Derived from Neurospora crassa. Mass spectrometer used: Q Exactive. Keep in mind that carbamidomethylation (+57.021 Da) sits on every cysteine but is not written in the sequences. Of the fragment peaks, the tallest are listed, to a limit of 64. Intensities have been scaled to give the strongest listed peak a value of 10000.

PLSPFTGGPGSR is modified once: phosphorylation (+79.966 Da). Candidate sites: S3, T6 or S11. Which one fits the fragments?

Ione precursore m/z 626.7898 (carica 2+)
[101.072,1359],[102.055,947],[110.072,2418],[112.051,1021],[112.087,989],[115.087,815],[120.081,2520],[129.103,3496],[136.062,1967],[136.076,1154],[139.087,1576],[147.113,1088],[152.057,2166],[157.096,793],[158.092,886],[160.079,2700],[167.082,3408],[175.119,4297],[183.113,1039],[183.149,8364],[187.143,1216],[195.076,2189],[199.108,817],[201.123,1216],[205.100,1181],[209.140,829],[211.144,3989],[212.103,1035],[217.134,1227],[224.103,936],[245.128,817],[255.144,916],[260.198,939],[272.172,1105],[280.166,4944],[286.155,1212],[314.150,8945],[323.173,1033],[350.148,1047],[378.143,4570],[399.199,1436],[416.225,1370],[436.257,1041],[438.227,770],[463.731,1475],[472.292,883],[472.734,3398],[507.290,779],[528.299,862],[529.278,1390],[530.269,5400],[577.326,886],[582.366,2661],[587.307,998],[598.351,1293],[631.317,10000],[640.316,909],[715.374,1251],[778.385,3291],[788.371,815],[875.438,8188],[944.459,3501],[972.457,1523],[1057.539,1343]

The position is S3, as in PLS(+79.97)PFTGGPGSR. With the modification on S3 there is a fit to b3 at 378.143, y7 at 631.317 and y9 at 875.438; with it on T6 there is not. The modification must be on S3, not on S11, to fit y6 at 530.269, y7 at 631.317 and y9 at 875.438.

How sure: 0.99
Labelled peaks: 112.087 (imm(R-NH3)), 120.081 (imm(F)), 158.092 (y1-NH3), 175.119 (y1), 183.149 (a2), 211.144 (b2), 212.103 (internal GGP), 245.128 (y2-NH3), 280.166 (b3-H3PO4), 350.148 (a3), 378.143 (b3), 399.199 (y4-NH3), 416.225 (y4), 438.227 (y9(2+)), 472.734 (y10-H3PO4(2+)), 529.278 (y11-H3PO4(2+)), 530.269 (y6), 631.317 (y7), 778.385 (y8), 875.438 (y9), 944.459 (y10-H3PO4), 1057.539 (y11-H3PO4)